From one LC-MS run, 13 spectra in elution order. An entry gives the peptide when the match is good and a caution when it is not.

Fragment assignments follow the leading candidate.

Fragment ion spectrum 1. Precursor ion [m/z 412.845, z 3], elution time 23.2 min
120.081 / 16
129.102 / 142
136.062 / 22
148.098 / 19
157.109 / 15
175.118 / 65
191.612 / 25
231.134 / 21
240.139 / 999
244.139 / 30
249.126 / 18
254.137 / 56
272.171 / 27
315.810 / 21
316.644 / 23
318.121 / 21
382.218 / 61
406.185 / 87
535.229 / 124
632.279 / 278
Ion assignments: 175.118 = y1 | 406.185 = y3 | 535.229 = y4 | 632.279 = y5 | 316.644 = y5^2+ | 244.139 = b2 | 157.109 = y1-H2O | 318.121 = y2-NH3 | 254.137 = b5-H3PO4^2+
Top hit: RSPS(+79.97)PPEAC(+57.02)R [strong, 95%]
Modified residues: phosphorylation on S4 and carbamidomethylation on C9
Chemical formula: C46H78N17O19PS
Calculated monoisotopic mass: 1235.5118 Da
Explained intensity: 34%
Protein's organism: Homo sapiens
Neutral mass: 1235.513 Da
Order not shown by the fragments: R1-S2, P3-P5, A8-C9

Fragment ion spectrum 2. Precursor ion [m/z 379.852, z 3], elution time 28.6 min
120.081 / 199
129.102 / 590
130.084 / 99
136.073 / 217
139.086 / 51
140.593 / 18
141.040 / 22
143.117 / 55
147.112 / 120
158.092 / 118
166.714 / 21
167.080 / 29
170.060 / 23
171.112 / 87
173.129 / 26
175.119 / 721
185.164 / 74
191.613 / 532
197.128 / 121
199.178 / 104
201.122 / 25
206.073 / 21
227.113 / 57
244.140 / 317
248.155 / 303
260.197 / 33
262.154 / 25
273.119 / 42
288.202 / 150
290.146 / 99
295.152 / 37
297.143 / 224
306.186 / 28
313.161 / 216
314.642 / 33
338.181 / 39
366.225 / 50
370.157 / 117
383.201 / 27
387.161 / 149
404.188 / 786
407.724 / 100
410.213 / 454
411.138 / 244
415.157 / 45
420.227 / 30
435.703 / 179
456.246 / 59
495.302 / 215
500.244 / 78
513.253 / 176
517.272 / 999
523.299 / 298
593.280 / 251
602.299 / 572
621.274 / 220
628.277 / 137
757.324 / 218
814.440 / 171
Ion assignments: 175.119 = y1 | 290.146 = y2 | 404.188 = y3 | 517.272 = y4 | 244.140 = b2 | 411.138 = b3 | 206.073 = b3^2+ | 621.274 = b5 | 158.092 = y1-NH3 | 273.119 = y2-NH3 | 387.161 = y3-NH3 | 500.244 = y4-NH3 | 227.113 = b2-NH3 | 313.161 = b3-H3PO4 | 410.213 = b4-H3PO4 | 523.299 = b5-H3PO4 | 262.154 = b5-H3PO4^2+ | 593.280 = a5 | 456.246 = internal LLND
Top hit: SRS(+79.97)PLLNDR [very strong, 98%]
Modified residues: phosphorylation on S3
Chemical formula: C43H77N16O18P
Calculated monoisotopic mass: 1136.5339 Da
Explained intensity: 49%
Protein's organism: Homo sapiens
Neutral mass: 1136.534 Da
Order not shown by the fragments: S1-R2, P4-L5

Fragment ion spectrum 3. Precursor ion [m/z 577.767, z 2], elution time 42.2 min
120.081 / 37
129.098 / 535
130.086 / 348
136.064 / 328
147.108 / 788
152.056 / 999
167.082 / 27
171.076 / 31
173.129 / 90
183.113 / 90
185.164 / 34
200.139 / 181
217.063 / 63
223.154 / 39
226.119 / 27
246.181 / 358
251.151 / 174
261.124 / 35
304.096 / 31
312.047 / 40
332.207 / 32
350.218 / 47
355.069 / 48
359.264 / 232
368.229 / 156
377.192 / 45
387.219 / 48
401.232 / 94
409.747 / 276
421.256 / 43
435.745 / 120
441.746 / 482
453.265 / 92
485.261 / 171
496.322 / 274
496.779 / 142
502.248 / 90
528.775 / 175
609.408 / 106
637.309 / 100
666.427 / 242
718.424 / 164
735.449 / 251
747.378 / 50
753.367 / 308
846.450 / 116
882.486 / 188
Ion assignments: 246.181 = y2 | 359.264 = y3 | 496.322 = y4 | 609.408 = y5 | 666.427 = y6 | 130.086 = y1-NH3 | 735.449 = y7-H3PO4 | 368.229 = y7-H3PO4^2+ | 882.486 = y8-H3PO4 | 441.746 = y8-H3PO4^2+ | 485.261 = y9-H3PO4^2+ | 304.096 = b3-H2O | 528.775 = parent-H3PO4^2+ | 350.218 = internal HLV | 421.256 = internal GLHL
Top hit: SSM(+15.99)S(+79.97)GLHLVK [very strong, 99%]
Modified residues: oxidation on M3 and phosphorylation on S4
Chemical formula: C45H80N13O18PS
Calculated monoisotopic mass: 1153.5203 Da
Explained intensity: 37%
Protein's organism: Homo sapiens
Neutral mass: 1153.519 Da
Order not shown by the fragments: S1-S4, V9-K10

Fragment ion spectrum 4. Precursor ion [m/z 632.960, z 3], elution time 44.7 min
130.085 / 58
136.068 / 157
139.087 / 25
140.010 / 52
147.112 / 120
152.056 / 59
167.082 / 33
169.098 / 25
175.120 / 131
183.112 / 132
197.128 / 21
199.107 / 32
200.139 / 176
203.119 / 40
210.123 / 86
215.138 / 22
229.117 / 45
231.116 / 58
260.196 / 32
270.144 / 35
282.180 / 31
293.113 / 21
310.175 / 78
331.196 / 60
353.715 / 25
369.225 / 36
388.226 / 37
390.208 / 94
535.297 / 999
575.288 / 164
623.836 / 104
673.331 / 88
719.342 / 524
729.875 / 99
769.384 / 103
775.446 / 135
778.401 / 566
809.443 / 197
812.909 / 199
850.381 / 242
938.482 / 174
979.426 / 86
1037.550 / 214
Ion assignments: 175.120 = y1 | 390.208 = y3 | 575.288 = y5 | 719.342 = y7 | 850.381 = y8 | 979.426 = y9 | 673.331 = y12^2+ | 729.875 = y13^2+ | 778.401 = y14^2+ | 812.909 = y15-H3PO4^2+
Top hit: SSS(+79.97)PIRLPEMSGGQTNR [strong, 95%]
Modified residues: phosphorylation on S3
Chemical formula: C73H126N25O30PS
Calculated monoisotopic mass: 1895.8561 Da
Explained intensity: 39%
Protein's organism: Homo sapiens
Neutral mass: 1895.858 Da
Order not shown by the fragments: S1-S3, R6-P8, S11-G12, G13-Q14, T15-N16

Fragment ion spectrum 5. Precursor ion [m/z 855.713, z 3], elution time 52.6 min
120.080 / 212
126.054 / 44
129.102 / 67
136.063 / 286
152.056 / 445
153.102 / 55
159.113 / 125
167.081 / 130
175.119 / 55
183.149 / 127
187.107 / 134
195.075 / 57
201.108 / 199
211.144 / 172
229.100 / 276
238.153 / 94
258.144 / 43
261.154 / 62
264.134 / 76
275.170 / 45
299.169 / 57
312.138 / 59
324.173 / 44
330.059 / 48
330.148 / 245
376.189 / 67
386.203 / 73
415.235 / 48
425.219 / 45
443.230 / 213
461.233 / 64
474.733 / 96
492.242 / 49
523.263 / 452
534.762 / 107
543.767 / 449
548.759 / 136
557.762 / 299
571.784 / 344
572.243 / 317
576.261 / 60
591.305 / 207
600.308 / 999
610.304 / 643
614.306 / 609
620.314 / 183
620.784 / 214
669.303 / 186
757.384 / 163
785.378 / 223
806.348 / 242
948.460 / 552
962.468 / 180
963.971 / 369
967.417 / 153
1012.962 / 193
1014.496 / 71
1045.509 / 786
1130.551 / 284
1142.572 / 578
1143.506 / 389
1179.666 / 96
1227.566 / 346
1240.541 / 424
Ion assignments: 175.119 = y1 | 376.189 = y3 | 610.304 = y5 | 1143.506 = y10 | 572.243 = y10^2+ | 1240.541 = y11 | 620.784 = y11^2+ | 669.303 = y12^2+ | 211.144 = b2 | 443.230 = b4 | 962.468 = b9 | 948.460 = y9-H3PO4 | 474.733 = y9-H3PO4^2+ | 1045.509 = y10-H3PO4 | 523.263 = y10-H3PO4^2+ | 1142.572 = y11-H3PO4 | 571.784 = y11-H3PO4^2+ | 620.314 = y12-H3PO4^2+ | 1012.962 = y19-H3PO4^2+ | 324.173 = b3-H2O | 425.219 = b4-H2O | 1130.551 = b11-H3PO4 | 183.149 = a2 | 415.235 = a4 | 229.100 = internal PM | 312.138 = internal PMT-H2O | 330.148 = internal PMT | 120.080 = immonium F
Top hit: IPMTPTSSFVS(+79.97)PPPPTAS(+79.97)PHSNR [moderate, 70%] or IPMTPTSSFVS(+79.97)PPPPT(+79.97)ASPHSNR [very weak, 10%] or other [very weak, 20%]
Same sequence; the site is what is uncertain.
Neutral mass: 2564.117 Da

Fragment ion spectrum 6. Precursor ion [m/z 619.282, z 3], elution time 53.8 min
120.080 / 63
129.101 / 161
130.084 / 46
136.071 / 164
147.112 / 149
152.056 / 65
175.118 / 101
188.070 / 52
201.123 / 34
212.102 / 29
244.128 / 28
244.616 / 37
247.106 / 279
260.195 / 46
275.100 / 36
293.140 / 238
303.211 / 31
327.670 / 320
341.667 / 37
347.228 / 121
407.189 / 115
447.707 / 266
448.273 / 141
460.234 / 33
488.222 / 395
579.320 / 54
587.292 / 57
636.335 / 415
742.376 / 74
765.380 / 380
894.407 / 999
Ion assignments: 147.112 = y1 | 260.195 = y2 | 347.228 = y3 | 448.273 = y4 | 579.320 = y5 | 636.335 = y6 | 765.380 = y7 | 587.292 = y11^2+ | 742.376 = y14^2+ | 129.101 = y1-H2O | 130.084 = y1-NH3 | 275.100 = b2-H3PO4 | 488.222 = b4-H3PO4 | 244.616 = b4-H3PO4^2+ | 293.140 = b5-H3PO4^2+ | 341.667 = b6-H3PO4^2+ | 894.407 = b8-H3PO4 | 447.707 = b8-H3PO4^2+ | 201.123 = internal SL | 407.189 = internal PPPD
Top hit: (+42.01)-S(+79.97)YGRPPPDVEGMTSLK [very strong, 99%]
Modified residues: acetylation on the N-terminus and phosphorylation on S1
Chemical formula: C77H123N20O29PS
Calculated monoisotopic mass: 1854.8223 Da
Explained intensity: 77%
Protein's organism: Homo sapiens
Neutral mass: 1854.824 Da
Order not shown by the fragments: S1-Y2, G3-P5, P6-V9

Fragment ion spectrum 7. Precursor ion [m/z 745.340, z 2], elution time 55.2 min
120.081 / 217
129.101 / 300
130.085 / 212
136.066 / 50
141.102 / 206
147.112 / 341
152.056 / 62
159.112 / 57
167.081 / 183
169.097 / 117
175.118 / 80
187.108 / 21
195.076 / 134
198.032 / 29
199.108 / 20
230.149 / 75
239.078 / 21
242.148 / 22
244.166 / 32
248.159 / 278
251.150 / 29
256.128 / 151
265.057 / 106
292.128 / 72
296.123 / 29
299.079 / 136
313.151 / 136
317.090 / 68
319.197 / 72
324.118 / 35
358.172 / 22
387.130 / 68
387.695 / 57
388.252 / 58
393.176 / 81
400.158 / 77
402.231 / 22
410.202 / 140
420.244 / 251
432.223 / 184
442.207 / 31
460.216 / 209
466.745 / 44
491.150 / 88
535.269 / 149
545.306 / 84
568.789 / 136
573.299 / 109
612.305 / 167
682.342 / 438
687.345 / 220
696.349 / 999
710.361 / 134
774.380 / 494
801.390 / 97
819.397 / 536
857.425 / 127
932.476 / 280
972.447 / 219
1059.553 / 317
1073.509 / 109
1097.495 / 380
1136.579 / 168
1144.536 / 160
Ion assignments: 147.112 = y1 | 248.159 = y2 | 319.197 = y3 | 420.244 = y4 | 535.269 = y5 | 682.342 = y6 | 819.397 = y7 | 410.202 = y7^2+ | 932.476 = y8 | 466.745 = y8^2+ | 1136.579 = y10 | 568.789 = y10^2+ | 612.305 = y11^2+ | 129.101 = y1-H2O | 130.085 = y1-NH3 | 230.149 = y2-H2O | 402.231 = y4-H2O | 801.390 = y7-H2O | 169.097 = b2-H3PO4 | 256.128 = b3-H3PO4 | 313.151 = b4-H3PO4 | 460.216 = b5-H3PO4 | 573.299 = b6-H3PO4 | 710.361 = b7-H3PO4 | 857.425 = b8-H3PO4 | 972.447 = b9-H3PO4 | 1073.509 = b10-H3PO4 | 1144.536 = b11-H3PO4 | 239.078 = a2 | 696.349 = parent-H3PO4^2+ | 159.112 = internal VS-CO | 187.108 = internal VS | 251.150 = internal LH | 292.128 = internal SGF | 400.158 = internal HFD | 120.081 = immonium F
Top hit: S(+79.97)VSGFLHFDTATK [strong, 85%] or SVS(+79.97)GFLHFDTATK [very weak, 10%]
Same sequence; the site is what is uncertain.
Modified residues: phosphorylation on S1
Chemical formula: C64H97N16O23P
Calculated monoisotopic mass: 1488.6650 Da
Explained intensity: 67%
Protein's organism: Homo sapiens
Neutral mass: 1488.665 Da
Order not shown by the fragments: S1-V2, G4-F5

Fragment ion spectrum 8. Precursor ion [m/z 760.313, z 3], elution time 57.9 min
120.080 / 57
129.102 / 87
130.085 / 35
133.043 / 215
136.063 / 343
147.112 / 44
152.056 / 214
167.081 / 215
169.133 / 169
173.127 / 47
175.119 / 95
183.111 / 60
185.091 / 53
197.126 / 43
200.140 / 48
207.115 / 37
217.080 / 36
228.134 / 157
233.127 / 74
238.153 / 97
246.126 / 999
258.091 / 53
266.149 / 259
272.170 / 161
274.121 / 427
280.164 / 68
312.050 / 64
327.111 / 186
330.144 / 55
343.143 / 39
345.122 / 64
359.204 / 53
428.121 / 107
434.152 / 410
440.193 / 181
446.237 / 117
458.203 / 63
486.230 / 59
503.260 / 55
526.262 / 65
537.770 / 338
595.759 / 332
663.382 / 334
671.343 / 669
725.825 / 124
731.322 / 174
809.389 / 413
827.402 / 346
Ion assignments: 175.119 = y1 | 272.170 = y2 | 359.204 = y3 | 446.237 = y4 | 671.343 = y6 | 274.121 = b2 | 434.152 = b3 | 731.322 = b6 | 827.402 = y8-H3PO4 | 595.759 = y11-H3PO4^2+ | 725.825 = y13-H3PO4^2+ | 133.043 = a1 | 246.126 = a2 | 167.081 = internal PS-H2O | 169.133 = internal PV-CO | 185.091 = internal PS | 197.126 = internal PV | 258.091 = internal C(+57.02)P | 327.111 = internal C(+57.02)PS-H2O | 345.122 = internal C(+57.02)PS | 428.121 = internal PYS(+79.97) | 458.203 = internal IC(+57.02)PS
Top hit: C(+57.02)IC(+57.02)PSLPYS(+79.97)PVSS(+79.97)PQSSPR [moderate, 80%] or C(+57.02)IC(+57.02)PSLPYS(+79.97)PVS(+79.97)SPQSSPR [very weak, 15%]
Same sequence; the site is what is uncertain.
Protein's organism: Homo sapiens
Neutral mass: 2277.917 Da

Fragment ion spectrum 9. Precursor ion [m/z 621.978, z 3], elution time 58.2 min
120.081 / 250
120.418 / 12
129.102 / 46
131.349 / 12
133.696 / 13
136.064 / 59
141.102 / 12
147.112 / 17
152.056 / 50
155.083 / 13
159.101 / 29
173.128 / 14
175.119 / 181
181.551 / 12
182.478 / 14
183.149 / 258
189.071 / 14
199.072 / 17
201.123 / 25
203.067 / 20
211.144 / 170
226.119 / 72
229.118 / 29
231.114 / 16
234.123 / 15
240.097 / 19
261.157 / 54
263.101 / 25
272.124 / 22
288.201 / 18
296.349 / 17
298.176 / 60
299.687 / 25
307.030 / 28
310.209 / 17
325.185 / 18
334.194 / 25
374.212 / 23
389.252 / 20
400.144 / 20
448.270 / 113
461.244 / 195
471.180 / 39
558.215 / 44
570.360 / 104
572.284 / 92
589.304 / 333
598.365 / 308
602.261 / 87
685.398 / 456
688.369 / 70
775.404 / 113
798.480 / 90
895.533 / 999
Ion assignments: 175.119 = y1 | 598.365 = y5 | 299.687 = y5^2+ | 685.398 = y6 | 798.480 = y7 | 895.533 = y8 | 448.270 = y8^2+ | 688.369 = y12^2+ | 203.067 = b2 | 334.194 = y6-H2O^2+ | 400.144 = b4-H2O | 471.180 = b5-H2O | 558.215 = b6-H2O | 173.128 = internal SL-CO | 183.149 = internal PL-CO | 201.123 = internal SL | 211.144 = internal PL | 226.119 = internal PQ | 298.176 = internal PLS | 310.209 = internal VPL | 325.185 = internal PQV
Top hit: SDSQASLT(+79.97)VPLSPQVVR [very weak, 35%] or SDSQAS(+79.97)LTVPLSPQVVR [very weak, 35%] or SDS(+79.97)QASLTVPLSPQVVR [very weak, 15%] or other [very weak, 15%]
Same sequence; the site is what is uncertain.
Protein's organism: Homo sapiens
Neutral mass: 1862.912 Da

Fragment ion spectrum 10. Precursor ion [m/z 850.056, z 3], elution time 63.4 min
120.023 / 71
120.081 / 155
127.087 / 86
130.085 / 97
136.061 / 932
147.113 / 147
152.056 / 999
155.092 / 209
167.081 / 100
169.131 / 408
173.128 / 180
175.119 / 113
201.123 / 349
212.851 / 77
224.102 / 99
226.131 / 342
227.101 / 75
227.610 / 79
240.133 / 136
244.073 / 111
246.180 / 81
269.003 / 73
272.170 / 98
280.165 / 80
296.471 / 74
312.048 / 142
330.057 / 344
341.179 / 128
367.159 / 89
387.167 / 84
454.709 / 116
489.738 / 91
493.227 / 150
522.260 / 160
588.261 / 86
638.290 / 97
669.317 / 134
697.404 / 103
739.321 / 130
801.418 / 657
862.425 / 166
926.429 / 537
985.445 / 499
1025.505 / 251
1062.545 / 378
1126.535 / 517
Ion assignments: 147.113 = y1 | 246.180 = y2 | 522.260 = y4 | 669.317 = y5 | 926.429 = y7 | 1025.505 = y8 | 1126.535 = y9 | 130.085 = y1-NH3 | 862.425 = y7-CH4SO | 454.709 = y7-H2O^2+ | 1062.545 = y9-CH4SO | 240.133 = b2-NH3 | 120.081 = b2-H2O^2+
Top hit: QKSLDS(+79.97)DLSDGPVTVQEFM(+15.99)EVK [very weak, 35%] or QKS(+79.97)LDSDLSDGPVTVQEFM(+15.99)EVK [very weak, 30%] or QKSLDSDLS(+79.97)DGPVTVQEFM(+15.99)EVK [very weak, 30%]
Same sequence; the site is what is uncertain.
Protein's organism: Homo sapiens
Neutral mass: 2547.146 Da

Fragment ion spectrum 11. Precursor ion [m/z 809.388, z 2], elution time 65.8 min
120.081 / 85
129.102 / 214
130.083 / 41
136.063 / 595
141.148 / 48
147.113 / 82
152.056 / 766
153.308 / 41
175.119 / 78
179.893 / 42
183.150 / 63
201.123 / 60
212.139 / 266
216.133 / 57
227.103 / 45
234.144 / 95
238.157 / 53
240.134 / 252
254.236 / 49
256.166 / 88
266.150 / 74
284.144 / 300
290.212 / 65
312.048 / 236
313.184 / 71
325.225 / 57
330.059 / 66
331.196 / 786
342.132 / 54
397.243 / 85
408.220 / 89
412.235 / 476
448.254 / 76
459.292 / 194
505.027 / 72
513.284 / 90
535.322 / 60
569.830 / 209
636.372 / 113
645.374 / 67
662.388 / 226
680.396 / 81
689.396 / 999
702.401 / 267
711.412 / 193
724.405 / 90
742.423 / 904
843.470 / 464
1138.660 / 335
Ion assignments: 147.113 = y1 | 234.144 = y2 | 331.196 = y3 | 459.292 = y4 | 645.374 = y5 | 742.423 = y6 | 843.470 = y7 | 129.102 = y1-H2O | 216.133 = y2-H2O | 313.184 = y3-H2O | 1138.660 = y10-H3PO4 | 569.830 = y10-H3PO4^2+ | 397.243 = b4-H3PO4 | 412.235 = internal PWK | 513.284 = internal TPWK
Top hit: TS(+79.97)IIS(+79.97)LTPWKPSK [weak, 60%] or T(+79.97)SIIS(+79.97)LTPWKPSK [weak, 40%]
Same sequence; the site is what is uncertain.
Protein's organism: Homo sapiens
Neutral mass: 1616.761 Da

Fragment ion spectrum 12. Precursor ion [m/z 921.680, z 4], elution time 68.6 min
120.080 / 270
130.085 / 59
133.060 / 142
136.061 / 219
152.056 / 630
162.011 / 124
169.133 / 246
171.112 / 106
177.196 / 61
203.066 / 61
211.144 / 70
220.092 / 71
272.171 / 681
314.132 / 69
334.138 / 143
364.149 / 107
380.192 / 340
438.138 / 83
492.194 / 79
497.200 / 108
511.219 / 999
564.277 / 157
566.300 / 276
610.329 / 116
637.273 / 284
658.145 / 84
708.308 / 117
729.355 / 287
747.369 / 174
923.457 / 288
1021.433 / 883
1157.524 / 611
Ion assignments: 272.171 = y2 | 220.092 = y3^2+ | 637.273 = y5 | 708.308 = y6 | 1021.433 = y9 | 511.219 = y9^2+ | 747.369 = b8 | 610.329 = y6-H3PO4 | 923.457 = y9-H3PO4 | 566.300 = b7-H2O | 729.355 = b8-H2O | 211.144 = internal PL | 364.149 = internal TFD | 380.192 = internal PGPQ | 564.277 = internal PSPGPQ | 120.080 = immonium F
Top hit: GGATPLSYPSPGPQPPGPSWTATFDPVPTDAPTS(+79.97)PR [weak, 55%] or other [weak, 45%]
Neutral mass: 3682.691 Da

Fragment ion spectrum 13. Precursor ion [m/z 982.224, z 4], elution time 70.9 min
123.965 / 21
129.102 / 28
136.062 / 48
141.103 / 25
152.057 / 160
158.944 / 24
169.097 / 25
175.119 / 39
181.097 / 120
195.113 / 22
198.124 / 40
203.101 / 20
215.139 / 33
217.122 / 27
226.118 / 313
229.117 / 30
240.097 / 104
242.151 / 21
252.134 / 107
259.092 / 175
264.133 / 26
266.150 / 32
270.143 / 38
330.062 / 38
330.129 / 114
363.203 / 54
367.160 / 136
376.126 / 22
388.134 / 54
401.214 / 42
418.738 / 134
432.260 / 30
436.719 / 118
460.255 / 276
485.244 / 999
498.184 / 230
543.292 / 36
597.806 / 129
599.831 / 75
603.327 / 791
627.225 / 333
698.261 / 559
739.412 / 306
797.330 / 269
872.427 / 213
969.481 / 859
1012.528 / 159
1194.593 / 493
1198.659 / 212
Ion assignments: 175.119 = y1 | 603.327 = y5 | 872.427 = y8 | 436.719 = y8^2+ | 969.481 = y9 | 485.244 = y9^2+ | 1194.593 = y11 | 597.806 = y11^2+ | 240.097 = b2 | 498.184 = b4 | 627.225 = b5 | 698.261 = b6 | 797.330 = b7 | 141.103 = internal PA-CO | 169.097 = internal PA | 195.113 = internal PP | 198.124 = internal QP-CO | 226.118 = internal QP | 229.117 = internal VE | 242.151 = internal LQ | 252.134 = internal PPG | 259.092 = internal EE | 266.150 = internal PPA | 270.143 = internal APT | 330.129 = internal EEA | 363.203 = internal PPPA | 367.160 = internal PPGD | 388.134 = internal EEE | 460.255 = internal PPPPA
Top hit: (-17.03)-QQEEEAVELQPPPPAPLS(+79.97)PPPPAPTAPQPPGDPLMSR [strong, 85%] or other [very weak, 15%]
Modified residues: cyclisation to pyroglutamate on the N-terminus and phosphorylation on S18
Chemical formula: C172H266N43O58PS
Calculated monoisotopic mass: 3924.8645 Da
Explained intensity: 81%
Protein's organism: Homo sapiens
Neutral mass: 3924.867 Da
Order not shown by the fragments: Q1-Q2, E8-A26, P27-Q28, P30-D32, P33-S36

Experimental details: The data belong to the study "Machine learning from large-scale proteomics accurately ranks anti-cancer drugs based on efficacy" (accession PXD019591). This sample is of Homo sapiens origin. Experimental condition: material: cancer cell line. The protease here was trypsin. Data acquired on Q Exactive Plus.